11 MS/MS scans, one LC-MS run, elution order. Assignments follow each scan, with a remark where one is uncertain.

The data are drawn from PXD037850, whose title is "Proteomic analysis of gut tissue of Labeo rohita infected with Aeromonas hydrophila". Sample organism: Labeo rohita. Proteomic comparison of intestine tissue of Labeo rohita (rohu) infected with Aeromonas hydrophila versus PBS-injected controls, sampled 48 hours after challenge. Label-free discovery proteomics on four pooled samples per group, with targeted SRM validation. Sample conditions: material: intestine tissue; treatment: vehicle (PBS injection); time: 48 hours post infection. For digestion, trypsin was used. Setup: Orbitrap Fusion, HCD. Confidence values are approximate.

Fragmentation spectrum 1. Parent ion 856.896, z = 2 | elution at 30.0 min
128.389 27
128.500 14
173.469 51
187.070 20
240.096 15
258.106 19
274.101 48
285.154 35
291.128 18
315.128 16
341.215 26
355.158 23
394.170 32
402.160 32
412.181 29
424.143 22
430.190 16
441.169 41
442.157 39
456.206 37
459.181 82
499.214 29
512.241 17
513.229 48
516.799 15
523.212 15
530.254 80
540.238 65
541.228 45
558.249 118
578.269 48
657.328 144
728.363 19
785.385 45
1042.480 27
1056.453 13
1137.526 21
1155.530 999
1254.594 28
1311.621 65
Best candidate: SGEQGVP[+15.9949]GEAGAP[+15.9949]GPAGSR (confidence 0.35); or something unlisted (confidence 0.65)
Fragment ions: {"y7": 657.33, "y8": 728.36, "y9": 785.39, "y12": 1042.48, "y13": 1155.53, "y13^2+": 578.27, "y14": 1254.59, "y15": 1311.62, "b3": 274.10, "b4": 402.16, "b5": 459.18, "b6": 558.25, "b12": 1056.45, "y12-17^2+": 513.23, "y13-18": 1137.53, "b5-18": 441.17, "b5-17": 442.16, "b6-18": 540.24, "a6": 530.25, "internal GE": 187.07, "internal EQ-18": 240.10, "internal EQ": 258.11, "internal QGV": 285.15, "internal GEQ": 315.13, "internal P[+15.9949]GEAGA": 499.21}

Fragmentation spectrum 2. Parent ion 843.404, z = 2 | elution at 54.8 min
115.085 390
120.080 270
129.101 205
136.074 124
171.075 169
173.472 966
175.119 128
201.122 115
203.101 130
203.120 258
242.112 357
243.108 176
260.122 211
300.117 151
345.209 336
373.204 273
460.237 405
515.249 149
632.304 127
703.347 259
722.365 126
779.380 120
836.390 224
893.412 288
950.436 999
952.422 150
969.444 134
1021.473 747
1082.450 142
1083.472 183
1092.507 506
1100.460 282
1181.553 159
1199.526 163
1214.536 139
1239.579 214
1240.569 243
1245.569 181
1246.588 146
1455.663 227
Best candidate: MVGGTFAAGGGGGSAGAGFR selected as M+1 (confidence 0.90)
Calculated mass: 1683.7787 Da | Intensity explained: 38%
Fragment ions: {"y1": 175.12, "y8": 722.37, "y9": 779.38, "y10": 836.39, "y11": 893.41, "y12": 950.44, "y13": 1021.47, "y14": 1092.51, "y15": 1239.58, "a2": 203.12, "internal AGGG": 243.11, "imm(F)": 120.08}

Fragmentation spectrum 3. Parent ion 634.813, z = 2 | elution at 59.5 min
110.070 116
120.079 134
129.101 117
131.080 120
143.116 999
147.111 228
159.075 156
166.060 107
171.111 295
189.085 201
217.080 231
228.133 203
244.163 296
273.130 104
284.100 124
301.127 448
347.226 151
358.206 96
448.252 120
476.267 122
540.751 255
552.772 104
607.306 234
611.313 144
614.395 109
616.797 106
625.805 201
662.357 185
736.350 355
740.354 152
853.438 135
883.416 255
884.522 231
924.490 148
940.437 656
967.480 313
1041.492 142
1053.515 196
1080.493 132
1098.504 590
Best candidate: YHSFFDLNPK selected as M+1 (confidence 0.99)
Calculated mass: 1266.6033 Da | Intensity explained: 22%
Fragment ions: {"y1": 147.11, "y2": 244.16, "y3": 358.21, "y8": 967.48, "y9^2+": 552.77, "b2": 301.13, "y1-18": 129.10, "a2": 273.13, "imm(H)": 110.07, "imm(F)": 120.08}

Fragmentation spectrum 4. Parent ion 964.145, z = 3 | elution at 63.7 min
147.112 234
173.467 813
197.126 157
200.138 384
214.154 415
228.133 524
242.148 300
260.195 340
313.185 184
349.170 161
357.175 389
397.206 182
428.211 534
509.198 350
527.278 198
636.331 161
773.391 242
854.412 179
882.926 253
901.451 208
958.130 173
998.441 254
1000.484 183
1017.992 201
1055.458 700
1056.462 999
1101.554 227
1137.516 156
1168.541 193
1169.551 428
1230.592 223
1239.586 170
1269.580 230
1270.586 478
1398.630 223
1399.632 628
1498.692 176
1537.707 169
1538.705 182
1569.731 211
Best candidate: QLATGQQQGNVGGLGSYETVQHFNDIK selected as M+1 (confidence 0.98)
Calculated mass: 2888.4053 Da | Intensity explained: 37%
Fragment ions: {"y1": 147.11, "y2": 260.20, "y5": 636.33, "y6": 773.39, "y7": 901.45, "y9": 1101.55, "y10": 1230.59, "y13": 1537.71, "y15^2+": 854.41, "y16^2+": 882.93, "y19^2+": 1017.99, "b2": 242.15, "b3": 313.19, "b13": 1239.59, "b4-17": 397.21, "a2": 214.15, "p-17^3+": 958.13, "internal GGL": 228.13, "y13 M+1": 1538.71}

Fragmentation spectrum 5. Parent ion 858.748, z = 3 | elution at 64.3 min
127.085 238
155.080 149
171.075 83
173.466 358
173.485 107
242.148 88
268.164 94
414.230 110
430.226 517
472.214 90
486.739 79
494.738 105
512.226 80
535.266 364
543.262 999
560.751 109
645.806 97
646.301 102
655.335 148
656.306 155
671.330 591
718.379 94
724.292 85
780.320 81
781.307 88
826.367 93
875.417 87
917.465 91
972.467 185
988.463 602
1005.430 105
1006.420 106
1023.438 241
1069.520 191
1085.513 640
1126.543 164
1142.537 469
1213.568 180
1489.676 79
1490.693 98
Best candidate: GADGNTGPAGPAGPLGAAGPP[+15.9949]GFP[+15.9949]GAP[+15.9949]GP[+15.9949]K (confidence 0.35); or something unlisted (confidence 0.65)
Fragment ions: {"y4": 430.23, "y7": 671.33, "y9": 875.42, "y10": 988.46, "y10^2+": 494.74, "y11": 1085.51, "y11^2+": 543.26, "y12": 1142.54, "y13": 1213.57, "b13": 1023.44, "b19": 1489.68, "y2-18": 242.15, "b9-17": 724.29, "b10-18": 780.32, "b10-17": 781.31, "b13-18": 1005.43, "b13-17": 1006.42, "internal GP-28": 127.09, "internal GP": 155.08, "internal P[+15.9949]G": 171.08, "internal GPL": 268.16}

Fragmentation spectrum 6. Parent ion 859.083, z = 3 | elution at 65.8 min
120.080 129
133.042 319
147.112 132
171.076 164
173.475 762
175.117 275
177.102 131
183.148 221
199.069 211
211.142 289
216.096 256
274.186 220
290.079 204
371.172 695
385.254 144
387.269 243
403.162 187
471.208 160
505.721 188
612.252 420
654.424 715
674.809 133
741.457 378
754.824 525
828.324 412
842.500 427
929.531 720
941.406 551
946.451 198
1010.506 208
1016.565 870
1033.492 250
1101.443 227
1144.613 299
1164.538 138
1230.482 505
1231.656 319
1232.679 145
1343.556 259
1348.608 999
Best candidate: HSQC[+57.0215]VSELC[+57.0215]ELSQSSTSPAVLVR selected as M+1 (confidence 0.99)
Calculated mass: 2573.2214 Da | Intensity explained: 58%
Fragment ions: {"y1": 175.12, "y2": 274.19, "y3": 387.27, "y6": 654.42, "y7": 741.46, "y8": 842.50, "y9": 929.53, "y10": 1016.57, "y11": 1144.61, "y12": 1231.66, "b5": 612.25, "b7": 828.32, "b8": 941.41, "b8^2+": 471.21, "b9": 1101.44, "b10": 1230.48, "b11": 1343.56, "internal SQ": 216.10, "internal C[+57.0215]E": 290.08, "internal ELC[+57.0215]": 403.16, "imm(C(cam))": 133.04}

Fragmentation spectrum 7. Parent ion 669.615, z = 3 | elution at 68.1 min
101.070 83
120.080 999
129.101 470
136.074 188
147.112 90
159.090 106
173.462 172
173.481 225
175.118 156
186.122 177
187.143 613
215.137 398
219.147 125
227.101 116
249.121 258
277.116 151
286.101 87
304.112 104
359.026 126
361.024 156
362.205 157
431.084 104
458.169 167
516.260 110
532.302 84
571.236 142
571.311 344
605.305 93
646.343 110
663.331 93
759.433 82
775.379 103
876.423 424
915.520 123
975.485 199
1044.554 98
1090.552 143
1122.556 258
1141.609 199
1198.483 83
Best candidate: FENVN[+0.9840]GFTNC[+57.0215]C[+57.0215]FGFHR (confidence 0.65); or FEN[+0.9840]VNGFTNC[+57.0215]C[+57.0215]FGFHR (confidence 0.10); or something unlisted (confidence 0.25)
These differ only in where the modification sits.
Fragment ions (first sequence): {"y1": 175.12, "y4": 516.26, "y5": 663.33, "y9": 1198.48, "b2": 277.12, "a2": 249.12, "imm(F)": 120.08}

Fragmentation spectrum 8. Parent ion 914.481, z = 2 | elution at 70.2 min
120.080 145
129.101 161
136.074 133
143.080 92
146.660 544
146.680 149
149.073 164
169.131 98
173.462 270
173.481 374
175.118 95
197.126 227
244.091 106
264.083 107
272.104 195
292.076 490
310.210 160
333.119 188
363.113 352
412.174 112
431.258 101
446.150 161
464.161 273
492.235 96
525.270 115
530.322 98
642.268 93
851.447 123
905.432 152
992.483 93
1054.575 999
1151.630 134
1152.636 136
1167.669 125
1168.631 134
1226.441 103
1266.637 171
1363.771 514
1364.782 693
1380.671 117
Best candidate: MC[+57.0215]ATPVIPNAEIVGVQK selected as M+1 (confidence 0.90)
Calculated mass: 1825.9430 Da | Intensity explained: 53%
Fragment ions: {"y4": 431.26, "y5": 530.32, "y10": 1054.58, "y11": 1167.67, "y13": 1363.77, "b2": 292.08, "b3": 363.11, "b4": 464.16, "y1-18": 129.10, "b4-18": 446.15, "b6-18": 642.27, "a2": 264.08, "internal PVI": 310.21, "internal C[+57.0215]AT": 333.12, "y13 M+1": 1364.78}

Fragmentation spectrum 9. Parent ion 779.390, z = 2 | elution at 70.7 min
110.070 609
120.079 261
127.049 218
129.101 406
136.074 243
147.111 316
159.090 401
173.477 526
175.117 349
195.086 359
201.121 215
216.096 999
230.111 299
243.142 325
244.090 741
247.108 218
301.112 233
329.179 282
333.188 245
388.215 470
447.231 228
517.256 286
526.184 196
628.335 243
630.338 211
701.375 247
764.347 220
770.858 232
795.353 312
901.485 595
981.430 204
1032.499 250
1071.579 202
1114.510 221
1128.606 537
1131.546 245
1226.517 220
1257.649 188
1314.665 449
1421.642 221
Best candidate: [+57.0215]-DAGEGGLSLAIEGPSK (confidence 0.35); or D[+57.0215]AGEGGLSLAIEGPSK (confidence 0.25); or something unlisted (confidence 0.40)
These differ only in where the modification sits.
Fragment ions (first sequence): {"y1": 147.11, "y4": 388.22, "y5": 517.26, "y6": 630.34, "y7": 701.38, "y9": 901.49, "y11": 1071.58, "y12": 1128.61, "y13": 1257.65, "y14": 1314.67, "b2": 244.09, "b3": 301.11, "y1-18": 129.10, "b6-18": 526.18, "a2": 216.10, "p-17^2+": 770.86, "internal LS": 201.12}

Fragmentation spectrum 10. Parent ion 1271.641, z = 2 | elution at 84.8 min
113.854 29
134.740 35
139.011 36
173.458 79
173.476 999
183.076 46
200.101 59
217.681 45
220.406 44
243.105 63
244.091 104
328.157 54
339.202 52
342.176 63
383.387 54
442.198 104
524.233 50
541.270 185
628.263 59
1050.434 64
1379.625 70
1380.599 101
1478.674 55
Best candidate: AQQNVPQIAIVITDGDSLDEAESK selected as M+1 (confidence 0.90)
Calculated mass: 2540.2606 Da | Intensity explained: 33%
Fragment ions: {"y10": 1050.43, "y13": 1379.63, "y14": 1478.67, "b2": 200.10, "b3": 328.16, "b4": 442.20, "b5": 541.27, "b2-17": 183.08, "b5-17": 524.23, "internal PQI": 339.20, "internal QNV": 342.18}

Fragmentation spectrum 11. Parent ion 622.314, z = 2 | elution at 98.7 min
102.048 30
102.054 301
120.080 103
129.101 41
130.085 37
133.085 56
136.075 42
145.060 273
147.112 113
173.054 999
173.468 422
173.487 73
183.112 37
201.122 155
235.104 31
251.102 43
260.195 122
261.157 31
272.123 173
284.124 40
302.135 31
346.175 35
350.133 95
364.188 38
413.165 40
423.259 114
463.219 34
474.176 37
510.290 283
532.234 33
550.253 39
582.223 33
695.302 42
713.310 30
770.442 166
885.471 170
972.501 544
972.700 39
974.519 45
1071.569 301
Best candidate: [+43.0058]-EVSDFISYLK (confidence 0.90)
Calculated mass: 1242.6132 Da | Intensity explained: 83%
Fragment ions: {"y1": 147.11, "y2": 260.20, "y3": 423.26, "y4": 510.29, "y6": 770.44, "y7": 885.47, "y8": 972.50, "y9": 1071.57, "b1": 173.05, "b2": 272.12, "b4": 474.18, "y1-18": 129.10, "y1-17": 130.09, "a1": 145.06, "internal IS-18": 183.11, "internal IS": 201.12, "internal SY": 251.10, "internal FI": 261.16, "internal VSD-18": 284.12, "internal VSD": 302.14, "internal ISY-18": 346.18, "internal SDF": 350.13, "internal ISY": 364.19, "internal SDFI": 463.22, "imm(E)": 102.05, "imm(F)": 120.08, "imm(Y)": 136.08}